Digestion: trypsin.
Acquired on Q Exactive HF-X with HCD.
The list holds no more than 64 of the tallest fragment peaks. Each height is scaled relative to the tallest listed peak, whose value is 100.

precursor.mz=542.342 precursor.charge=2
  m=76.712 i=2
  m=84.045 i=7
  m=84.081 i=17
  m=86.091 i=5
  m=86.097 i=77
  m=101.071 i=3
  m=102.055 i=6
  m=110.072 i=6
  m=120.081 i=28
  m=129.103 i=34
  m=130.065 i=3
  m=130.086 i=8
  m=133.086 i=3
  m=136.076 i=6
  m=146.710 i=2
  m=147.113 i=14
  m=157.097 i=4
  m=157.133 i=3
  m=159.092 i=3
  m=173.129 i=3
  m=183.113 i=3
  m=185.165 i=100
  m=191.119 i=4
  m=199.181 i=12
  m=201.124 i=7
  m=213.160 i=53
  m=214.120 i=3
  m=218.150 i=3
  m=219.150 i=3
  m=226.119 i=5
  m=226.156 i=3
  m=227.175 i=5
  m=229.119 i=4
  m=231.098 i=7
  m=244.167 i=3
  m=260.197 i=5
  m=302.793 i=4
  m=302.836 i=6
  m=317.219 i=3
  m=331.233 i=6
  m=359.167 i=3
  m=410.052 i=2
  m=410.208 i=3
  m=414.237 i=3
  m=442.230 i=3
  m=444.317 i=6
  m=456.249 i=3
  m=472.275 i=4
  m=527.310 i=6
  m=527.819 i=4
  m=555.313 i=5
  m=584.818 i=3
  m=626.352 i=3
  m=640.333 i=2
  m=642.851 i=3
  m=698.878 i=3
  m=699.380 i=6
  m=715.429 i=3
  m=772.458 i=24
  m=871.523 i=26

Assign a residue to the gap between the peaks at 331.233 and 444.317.
The step is 113.084; leucine or isoleucine (L/I) has residue mass 113.084 and matches it.

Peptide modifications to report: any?
No, none to report.

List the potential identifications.
- VIVGGVDLLAK - secure

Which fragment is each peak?
185.165 -> a2, 86.097 -> immonium L/I, 213.160 -> b2, 129.103 -> y1-H2O, 871.523 -> y9, 772.458 -> y8, 84.081 -> immonium K-NH3, 147.113 -> y1, 199.181 -> internal-LL-CO, 130.086 -> y1-NH3, 201.124 -> y2-NH3, 331.233 -> y3, 444.317 -> y4, 227.175 -> internal-LL, 157.097 -> internal-VG, 229.119 -> internal-DL, 218.150 -> y2, 715.429 -> y7, 214.120 -> internal-VGG

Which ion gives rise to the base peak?
m/z 185.165 is identified as a2, representing the first 2 residues (VI), charge 1+, minus CO.

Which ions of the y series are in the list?
y1, y2, y3, y4, y7, y8 and y9.